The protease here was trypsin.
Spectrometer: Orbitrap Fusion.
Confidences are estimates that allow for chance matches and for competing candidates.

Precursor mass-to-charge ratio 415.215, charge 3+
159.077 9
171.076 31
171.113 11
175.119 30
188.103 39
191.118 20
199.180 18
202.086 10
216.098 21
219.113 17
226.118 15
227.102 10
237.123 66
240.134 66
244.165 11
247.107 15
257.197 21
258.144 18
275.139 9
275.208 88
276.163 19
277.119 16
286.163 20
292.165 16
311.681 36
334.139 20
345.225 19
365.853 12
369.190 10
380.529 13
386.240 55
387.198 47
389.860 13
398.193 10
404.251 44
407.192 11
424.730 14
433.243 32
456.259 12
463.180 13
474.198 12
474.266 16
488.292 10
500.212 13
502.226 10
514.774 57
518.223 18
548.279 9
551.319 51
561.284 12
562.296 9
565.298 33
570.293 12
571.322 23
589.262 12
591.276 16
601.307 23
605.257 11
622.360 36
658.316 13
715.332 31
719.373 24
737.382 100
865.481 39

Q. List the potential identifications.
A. NTYKDAFEKK
Probability: 0.99
Lower-ranked matches: n/a

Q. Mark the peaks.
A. 188.103 (a2), 191.118 (int. AF-CO), 216.098 (b2), 219.113 (int. AF), 240.134 (int. EK-H2O), 257.197 (y2-H2O), 258.144 (int. EK), 275.208 (y2), 276.163 (y4(2+)), 277.119 (int. FE), 292.165 (int. YK), 311.681 (y5(2+)), 334.139 (int. DAF), 386.240 (y3-H2O), 404.251 (y3), 407.192 (int. YKD), 424.730 (y7-NH3(2+)), 433.243 (y7(2+)), 463.180 (int. DAFE), 514.774 (y8(2+)), 551.319 (y4), 565.298 (y9(2+)), 605.257 (b5-NH3), 622.360 (y5), 719.373 (y6-H2O), 737.382 (y6), 865.481 (y7)

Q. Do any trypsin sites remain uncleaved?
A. Missed cleavage count: 2; located after K4 and K9.

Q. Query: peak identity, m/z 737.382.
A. m/z 737.382, ion y6, the last 6 residues (DAFEKK), charge 1+.

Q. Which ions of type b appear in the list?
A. b2.

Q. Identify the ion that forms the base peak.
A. The peak at m/z 737.382 is assigned to y6, which represents the last 6 residues (DAFEKK), charge 1+.